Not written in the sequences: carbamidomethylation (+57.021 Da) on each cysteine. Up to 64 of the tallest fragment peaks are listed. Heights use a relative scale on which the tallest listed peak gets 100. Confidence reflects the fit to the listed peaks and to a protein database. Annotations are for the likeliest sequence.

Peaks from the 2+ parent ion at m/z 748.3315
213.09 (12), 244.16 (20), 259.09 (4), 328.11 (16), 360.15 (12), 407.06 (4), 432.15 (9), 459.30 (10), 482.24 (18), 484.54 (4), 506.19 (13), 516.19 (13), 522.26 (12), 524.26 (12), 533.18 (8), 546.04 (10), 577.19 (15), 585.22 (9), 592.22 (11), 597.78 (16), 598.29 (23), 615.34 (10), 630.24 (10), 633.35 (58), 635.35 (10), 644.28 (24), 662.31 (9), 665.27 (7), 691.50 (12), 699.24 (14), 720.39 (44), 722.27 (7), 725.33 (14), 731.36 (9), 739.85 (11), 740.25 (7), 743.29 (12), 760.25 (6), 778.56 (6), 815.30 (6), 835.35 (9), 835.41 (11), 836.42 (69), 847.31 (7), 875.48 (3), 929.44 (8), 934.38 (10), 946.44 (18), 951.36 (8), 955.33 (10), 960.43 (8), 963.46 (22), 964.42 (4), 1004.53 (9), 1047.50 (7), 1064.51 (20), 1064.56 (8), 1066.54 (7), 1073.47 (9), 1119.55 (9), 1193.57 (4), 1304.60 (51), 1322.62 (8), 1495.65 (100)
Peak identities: {"244.16": "y2 +PK", "459.30": "y4 +SK", "633.35": "y6 +SS", "720.39": "y7 +S", "835.41": "y8 +D", "963.46": "y9 +Q", "482.24": "y9 2+", "1064.51": "y10 +T", "1193.57": "y11 +E", "1322.62": "y12 +E", "432.15": "b3 +[+42.0106]-MEE", "615.34": "y6-H2O", "946.44": "y9-NH3", "1047.50": "y10-NH3", "524.26": "y10-NH3 2+", "1304.60": "y12-H2O", "1495.65": "p"}
Possible sequences: {"[+42.0106]-MEETQDSSSSKPK": "99%"}
Modifications: acetylation on the N-terminus
Formula: C59H98N16O27S
Mass error: -1.6 ppm
Explained intensity: 44%
Bond coverage: 9 of 12
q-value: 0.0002
Observed mass: 1494.648 Da

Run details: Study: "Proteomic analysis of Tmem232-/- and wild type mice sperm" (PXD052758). Organism: Mus musculus. Sample conditions: material: sperm from caudal epididymis; time: 8 weeks old; multiplexed genotypes: Tmem232 knockout and wild type. Protein digestion was performed with trypsin. Note that the instrument was timsTOF Pro. Charge deconvolution was applied to those fragments whose charge was readable.